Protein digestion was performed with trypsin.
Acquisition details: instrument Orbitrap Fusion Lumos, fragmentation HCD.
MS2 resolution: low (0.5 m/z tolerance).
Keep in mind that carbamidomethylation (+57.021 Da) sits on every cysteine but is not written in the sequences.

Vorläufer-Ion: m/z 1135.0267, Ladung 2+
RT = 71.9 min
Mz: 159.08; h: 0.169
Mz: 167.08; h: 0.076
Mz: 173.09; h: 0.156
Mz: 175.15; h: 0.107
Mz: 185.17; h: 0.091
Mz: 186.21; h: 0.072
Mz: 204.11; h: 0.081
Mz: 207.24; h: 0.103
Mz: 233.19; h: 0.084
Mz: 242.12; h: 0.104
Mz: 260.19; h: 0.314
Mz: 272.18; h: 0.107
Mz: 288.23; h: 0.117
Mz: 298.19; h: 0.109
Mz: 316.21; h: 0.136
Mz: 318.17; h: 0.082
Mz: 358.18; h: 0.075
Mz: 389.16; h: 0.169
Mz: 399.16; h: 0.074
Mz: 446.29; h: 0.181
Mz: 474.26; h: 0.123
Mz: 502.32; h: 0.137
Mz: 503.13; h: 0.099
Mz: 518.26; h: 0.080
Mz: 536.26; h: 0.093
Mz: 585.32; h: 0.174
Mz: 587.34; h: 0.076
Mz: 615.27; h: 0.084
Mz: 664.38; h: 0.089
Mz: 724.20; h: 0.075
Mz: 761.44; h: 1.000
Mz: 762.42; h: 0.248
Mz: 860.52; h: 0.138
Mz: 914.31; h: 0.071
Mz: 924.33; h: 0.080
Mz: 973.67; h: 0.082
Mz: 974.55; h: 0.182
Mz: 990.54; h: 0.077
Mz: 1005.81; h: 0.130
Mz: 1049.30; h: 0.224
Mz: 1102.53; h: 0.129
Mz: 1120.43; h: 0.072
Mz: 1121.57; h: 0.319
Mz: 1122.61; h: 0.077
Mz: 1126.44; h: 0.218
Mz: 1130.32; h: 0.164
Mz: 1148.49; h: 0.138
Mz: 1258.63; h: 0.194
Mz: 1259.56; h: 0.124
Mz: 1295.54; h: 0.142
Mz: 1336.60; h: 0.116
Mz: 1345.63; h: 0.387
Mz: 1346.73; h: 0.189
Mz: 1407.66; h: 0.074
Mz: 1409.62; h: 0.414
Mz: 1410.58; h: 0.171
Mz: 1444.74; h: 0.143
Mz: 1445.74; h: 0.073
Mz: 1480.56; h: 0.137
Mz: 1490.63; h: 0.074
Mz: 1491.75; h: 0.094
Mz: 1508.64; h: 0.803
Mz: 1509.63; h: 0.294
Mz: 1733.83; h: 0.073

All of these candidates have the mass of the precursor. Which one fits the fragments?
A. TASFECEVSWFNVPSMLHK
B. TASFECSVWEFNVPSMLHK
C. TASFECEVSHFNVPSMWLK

Choice C, TASFECEVSHFNVPSMWLK. Series b and y, matched ions: 11 for A, 7 for B and 20 for C.

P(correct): 0.99
Fragment ions:
m/z 761.44: y6
m/z 1508.64: b13
m/z 1409.62: b12
m/z 1345.63: y11
m/z 1121.57: y9
m/z 260.19: y2
m/z 1509.63: b13+i
m/z 762.42: y6+i
m/z 1049.30: y17²⁺
m/z 1258.63: y10
m/z 1346.73: y11+i
m/z 974.55: y8
m/z 446.29: y3
m/z 1410.58: b12+i
m/z 159.08: immonium W
m/z 389.16: b4-H2O
m/z 173.09: b2
m/z 1444.74: y12
m/z 1295.54: b11
m/z 860.52: y7
m/z 1148.49: b10
m/z 1005.81: y16²⁺ or b17²⁺
m/z 1259.56: y10+i
m/z 242.12: b3-H2O
m/z 536.26: b5
m/z 664.38: y5
m/z 518.26: b5-H2O
m/z 924.33: b8
m/z 1122.61: y9+i
m/z 1490.63: b13-H2O
m/z 1733.83: y14
m/z 1445.74: y12+i
m/z 1120.43: a10